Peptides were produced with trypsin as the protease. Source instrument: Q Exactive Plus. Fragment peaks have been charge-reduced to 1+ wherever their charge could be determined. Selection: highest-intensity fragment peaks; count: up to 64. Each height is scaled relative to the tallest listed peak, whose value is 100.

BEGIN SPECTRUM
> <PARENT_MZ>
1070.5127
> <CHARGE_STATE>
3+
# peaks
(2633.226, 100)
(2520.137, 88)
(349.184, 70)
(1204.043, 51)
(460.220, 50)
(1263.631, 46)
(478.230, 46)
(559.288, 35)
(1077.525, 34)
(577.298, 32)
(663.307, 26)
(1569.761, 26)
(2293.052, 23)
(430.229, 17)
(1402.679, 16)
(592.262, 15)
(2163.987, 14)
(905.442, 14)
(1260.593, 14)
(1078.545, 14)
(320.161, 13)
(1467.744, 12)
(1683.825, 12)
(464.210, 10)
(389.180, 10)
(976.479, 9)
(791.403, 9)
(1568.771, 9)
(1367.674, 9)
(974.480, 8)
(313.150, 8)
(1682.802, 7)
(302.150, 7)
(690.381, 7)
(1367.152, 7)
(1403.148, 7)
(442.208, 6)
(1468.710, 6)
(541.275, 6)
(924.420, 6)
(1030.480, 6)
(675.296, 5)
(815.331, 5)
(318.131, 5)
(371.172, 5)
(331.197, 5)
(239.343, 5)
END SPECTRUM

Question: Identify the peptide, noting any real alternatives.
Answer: {"FATSAVILDESETYNTGFSVTANKAQDSSR": "99%"}

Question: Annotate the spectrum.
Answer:
mz,ion
302.150,b3-H2O
318.131,SET internal
320.161,b3
349.184,y3
389.180,b4-H2O
460.220,b5-H2O
464.210,y4
478.230,b5
559.288,b6-H2O
577.298,b6
592.262,y5
663.307,y6
690.381,b7
791.403,y7
905.442,y8
976.479,y9
1077.525,y10
1204.043,y22(2+)
1260.593,y23(2+)
1263.631,b12
1467.744,y14
1568.771,y15
1682.802,y16
2520.137,y23
2633.226,y24

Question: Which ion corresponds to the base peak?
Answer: The ion y24 gives the peak at m/z 2633.226; it corresponds to the last 24 residues (ILDESETYNTGFSVTANKAQDSSR), charge 1+.

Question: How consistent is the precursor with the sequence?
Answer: The error is +0.1 ppm, given a calculated m/z of 1070.5126.

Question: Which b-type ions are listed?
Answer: b3, b5, b6, b7 and b12.

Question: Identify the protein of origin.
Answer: Putative CRISPR-associated protein Cas5d (cas5-1, A0A060HR59), residues 161 to 190.